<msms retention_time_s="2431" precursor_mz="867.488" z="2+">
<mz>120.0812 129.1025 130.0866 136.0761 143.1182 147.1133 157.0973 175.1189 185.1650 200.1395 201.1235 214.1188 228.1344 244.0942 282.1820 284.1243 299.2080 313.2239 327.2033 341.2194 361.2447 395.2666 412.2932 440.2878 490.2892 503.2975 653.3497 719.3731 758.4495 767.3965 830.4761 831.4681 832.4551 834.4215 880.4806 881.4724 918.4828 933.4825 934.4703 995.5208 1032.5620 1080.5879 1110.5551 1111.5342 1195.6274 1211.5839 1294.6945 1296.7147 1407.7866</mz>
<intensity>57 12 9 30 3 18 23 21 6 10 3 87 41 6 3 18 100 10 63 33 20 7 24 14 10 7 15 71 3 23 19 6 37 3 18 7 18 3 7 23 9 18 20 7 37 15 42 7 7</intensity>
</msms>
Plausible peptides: {"VGGLIVDSLLNYETIK": "confident"}
Protein's organism: Leishmania mexicana; Stretches of unproven order: V1-G2, S8-L9, T14-I15
Marked peaks:
a4 299.2080
b3 214.1188
b4 327.2033
y11 1294.6945
int. LN 228.1344
y10 1195.6274
int. LLN 341.2194
immonium Y 136.0761
a5 412.2932
b2 157.0973
y6 767.3965
y3 361.2447
y1 147.1133
y7 880.4806
y9 1080.5879
y5 653.3497
b5 440.2878
a2 129.1025
y4 490.2892
int. LN-28 200.1395
y1-17 130.0866
y12 1407.7866
int. SL 201.1235

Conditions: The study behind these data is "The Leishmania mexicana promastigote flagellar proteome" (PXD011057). Species of origin: Leishmania mexicana MHOM/GT/2001/U1103. Experimental condition: run type: fraction series; time: promastigote stage; material: deflagellated cell bodies; extract: detergent-soluble (1% octylglucoside supernatant); fraction: gel slice 3. Proteins were cut into peptides with trypsin. Tandem mass spectra were obtained on Q Exactive.